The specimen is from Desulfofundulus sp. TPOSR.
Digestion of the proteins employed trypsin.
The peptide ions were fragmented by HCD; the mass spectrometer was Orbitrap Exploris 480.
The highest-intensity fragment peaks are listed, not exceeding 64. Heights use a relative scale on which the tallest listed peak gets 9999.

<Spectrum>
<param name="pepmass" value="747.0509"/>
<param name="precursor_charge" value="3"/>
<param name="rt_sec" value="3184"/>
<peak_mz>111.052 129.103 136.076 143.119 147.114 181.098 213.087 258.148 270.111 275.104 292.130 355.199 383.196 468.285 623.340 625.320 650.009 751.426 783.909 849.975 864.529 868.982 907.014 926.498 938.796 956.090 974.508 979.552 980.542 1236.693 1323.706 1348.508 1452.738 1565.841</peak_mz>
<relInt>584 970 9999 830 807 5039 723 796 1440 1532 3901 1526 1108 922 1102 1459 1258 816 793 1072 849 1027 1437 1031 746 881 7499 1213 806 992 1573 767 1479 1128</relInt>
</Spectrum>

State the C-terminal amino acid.
K (lysine).

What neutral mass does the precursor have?
It is 2238.131 Da, since (m/z − 1.00728) × 3 gives that value.

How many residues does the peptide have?
It contains 19 residues.

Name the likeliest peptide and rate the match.
YQPDGLLESWADLKSFLEK (prob. 0.99)

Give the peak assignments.
ion	m/z
y1-H2O+	129.103
imm Y	136.076
y1+	147.114
internal-PD	213.087
y2-H2O+	258.148
internal-PDG	270.111
b2-NH3+	275.104
b2+	292.130
internal-PDGL	383.196
y5+	623.340
internal-PDGLLE	625.320
y17+++	650.009
y6+	751.426
y7+	864.529
y17++	974.508
y8+	979.552
y11+	1323.706
y12+	1452.738
y13+	1565.841